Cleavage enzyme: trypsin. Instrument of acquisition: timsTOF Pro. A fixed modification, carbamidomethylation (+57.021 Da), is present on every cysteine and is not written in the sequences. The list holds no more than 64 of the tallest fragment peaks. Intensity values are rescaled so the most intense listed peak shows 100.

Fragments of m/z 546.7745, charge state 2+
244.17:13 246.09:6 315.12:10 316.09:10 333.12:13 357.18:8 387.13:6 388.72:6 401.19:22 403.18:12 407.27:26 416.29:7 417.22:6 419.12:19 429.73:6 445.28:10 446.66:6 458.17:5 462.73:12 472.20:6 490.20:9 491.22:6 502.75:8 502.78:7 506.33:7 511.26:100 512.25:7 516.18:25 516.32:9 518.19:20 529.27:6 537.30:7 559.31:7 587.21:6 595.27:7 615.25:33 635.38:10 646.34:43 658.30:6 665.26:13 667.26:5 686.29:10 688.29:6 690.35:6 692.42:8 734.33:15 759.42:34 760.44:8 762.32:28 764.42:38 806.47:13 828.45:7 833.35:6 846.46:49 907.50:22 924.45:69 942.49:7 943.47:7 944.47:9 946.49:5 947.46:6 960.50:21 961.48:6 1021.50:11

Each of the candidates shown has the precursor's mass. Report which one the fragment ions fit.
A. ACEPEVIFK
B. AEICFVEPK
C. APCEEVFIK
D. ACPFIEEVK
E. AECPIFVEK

The answer is C. The b and y ions that match come to 8 for A, 3 for B, 12 for C, 3 for D and 4 for E.

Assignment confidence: high, 99%
Ion assignments:
407.27,y3
506.33,y4
635.38,y5
764.42,y6
924.45,y7
462.73,y7++
1021.50,y8
511.26,y8++
458.17,b4
587.21,b5
686.29,b6
833.35,b7
502.75,y8-NH3++
419.12,CEE internal
516.18,PCEE internal
518.19,CEEV internal
615.25,PCEEV internal
762.32,PCEEVF internal